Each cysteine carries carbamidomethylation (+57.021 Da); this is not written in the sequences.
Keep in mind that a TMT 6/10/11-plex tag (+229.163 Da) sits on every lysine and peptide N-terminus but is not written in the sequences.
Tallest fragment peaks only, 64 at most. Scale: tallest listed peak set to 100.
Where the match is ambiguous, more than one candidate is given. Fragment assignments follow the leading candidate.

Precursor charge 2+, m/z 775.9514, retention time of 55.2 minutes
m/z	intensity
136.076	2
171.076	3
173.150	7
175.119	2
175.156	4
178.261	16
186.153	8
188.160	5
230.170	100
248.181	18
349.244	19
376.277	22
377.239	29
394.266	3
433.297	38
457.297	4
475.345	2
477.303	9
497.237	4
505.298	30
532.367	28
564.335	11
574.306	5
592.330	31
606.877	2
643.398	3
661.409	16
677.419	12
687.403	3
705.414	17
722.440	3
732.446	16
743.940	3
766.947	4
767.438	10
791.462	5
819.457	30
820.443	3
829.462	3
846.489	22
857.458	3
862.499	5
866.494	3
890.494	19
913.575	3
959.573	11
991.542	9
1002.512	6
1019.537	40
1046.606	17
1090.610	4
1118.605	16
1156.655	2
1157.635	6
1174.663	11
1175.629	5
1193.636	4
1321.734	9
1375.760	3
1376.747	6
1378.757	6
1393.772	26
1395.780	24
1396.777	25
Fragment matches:
mz,ion
230.17,whole tag
349.24,a1
376.28,y1
377.24,b1
433.30,y2
477.30,a2
505.30,b2
532.37,y3
564.34,a3
592.33,b3
643.40,y4-H2O
661.41,y4
677.42,a4
687.40,b4-H2O
705.41,b4
732.45,y5
766.95,p-H2O 2+
767.44,p-NH3 2+
791.46,a5
819.46,b5
829.46,y6-NH3
846.49,y6
862.50,a6
890.49,b6
959.57,y7
991.54,a7
1002.51,b7-NH3
1019.54,b7
1046.61,y8
1090.61,a8
1118.61,b8
1156.66,y9-H2O
1174.66,y9
1175.63,b9
Matches:
* FQSLNAEVGK, 99%
Modified residues: only the fixed ones; Monoisotopic mass: 1549.8870 Da; Bonds covered: 9 of 9; Neutral mass: 1549.888 Da; Residues whose order the peaks leave open: none

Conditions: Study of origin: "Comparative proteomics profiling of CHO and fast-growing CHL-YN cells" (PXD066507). Sample source (organism): Cricetulus griseus. Experimental condition: tmt channels: CHO-K1-IgG cells, CHL-YN-IgG cells, lung tissue (triplicates); fraction: 12. Enzyme: trypsin. For these measurements the instrument was Orbitrap Fusion Lumos and fragmentation was done by HCD.